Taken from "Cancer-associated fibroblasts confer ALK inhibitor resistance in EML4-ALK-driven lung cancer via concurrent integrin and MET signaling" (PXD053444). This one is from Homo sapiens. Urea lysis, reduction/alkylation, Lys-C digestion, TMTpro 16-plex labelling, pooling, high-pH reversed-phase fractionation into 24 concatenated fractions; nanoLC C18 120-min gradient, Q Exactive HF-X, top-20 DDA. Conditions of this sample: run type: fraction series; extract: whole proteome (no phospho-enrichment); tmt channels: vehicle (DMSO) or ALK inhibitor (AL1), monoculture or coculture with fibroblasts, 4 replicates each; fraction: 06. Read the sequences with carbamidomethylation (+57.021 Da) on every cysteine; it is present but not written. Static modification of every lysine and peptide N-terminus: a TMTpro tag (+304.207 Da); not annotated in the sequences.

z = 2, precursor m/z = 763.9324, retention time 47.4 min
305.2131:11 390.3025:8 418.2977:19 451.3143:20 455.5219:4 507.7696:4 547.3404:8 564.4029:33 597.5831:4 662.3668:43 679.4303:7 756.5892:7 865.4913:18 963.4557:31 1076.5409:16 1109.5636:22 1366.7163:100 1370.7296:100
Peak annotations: 451.3143 (y1 +K), 564.4029 (y2 +L), 679.4303 (y3 +D), 865.4913 (y5 +GE), 1109.5636 (y7 +ED), 418.2977 (b1 +I), 547.3404 (b2 +E), 662.3668 (b3 +D), 963.4557 (b6 +GED), 1076.5409 (b7 +L), 390.3025 (a1), 305.2131 (intact tag)
Possible sequences: {"IEDGEDLK": "99%"}
Monoisotopic mass: 1525.8485 Da | Mass error: +1.2 ppm | Cleavages seen: 6 of 7 | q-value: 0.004 | Protein's organism: Homo sapiens | Residues whose order the peaks leave open: G4-E5